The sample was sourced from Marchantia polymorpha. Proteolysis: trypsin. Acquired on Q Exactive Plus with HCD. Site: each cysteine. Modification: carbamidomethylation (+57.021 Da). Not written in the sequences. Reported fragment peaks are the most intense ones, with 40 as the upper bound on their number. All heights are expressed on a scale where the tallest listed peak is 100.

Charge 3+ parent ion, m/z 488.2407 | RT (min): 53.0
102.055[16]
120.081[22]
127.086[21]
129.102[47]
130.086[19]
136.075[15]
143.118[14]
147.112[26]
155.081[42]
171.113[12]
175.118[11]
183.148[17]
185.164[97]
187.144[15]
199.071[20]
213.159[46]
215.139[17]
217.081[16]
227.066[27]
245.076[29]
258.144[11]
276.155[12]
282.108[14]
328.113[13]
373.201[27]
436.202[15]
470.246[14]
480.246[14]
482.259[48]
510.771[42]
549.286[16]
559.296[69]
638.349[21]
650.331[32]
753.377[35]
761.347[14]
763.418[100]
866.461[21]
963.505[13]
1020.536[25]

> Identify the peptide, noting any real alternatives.
- EDTPGPLDSFKEK 99%

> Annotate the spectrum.
559.296 y10++; 482.259 y8++; 129.102 y1-H2O; 155.081 internal-PG; 510.771 y9++; 753.377 y6; 245.076 b2; 227.066 b2-H2O; 373.201 y10+++; 147.112 y1; 1020.536 y9; 120.081 F immonium; 127.086 internal-PG-CO; 638.349 y5; 866.461 y7; 130.086 y1-NH3; 102.055 a1; 217.081 a2; 480.246 internal-PGPLD; 963.505 y8; 328.113 b3-H2O; 276.155 y2; 258.144 y2-H2O
Probably mixed in: VILTLSSDK (2+), giving 213.159 b2; 436.202 y4; 549.286 y5; 650.331 y6; 763.418 y7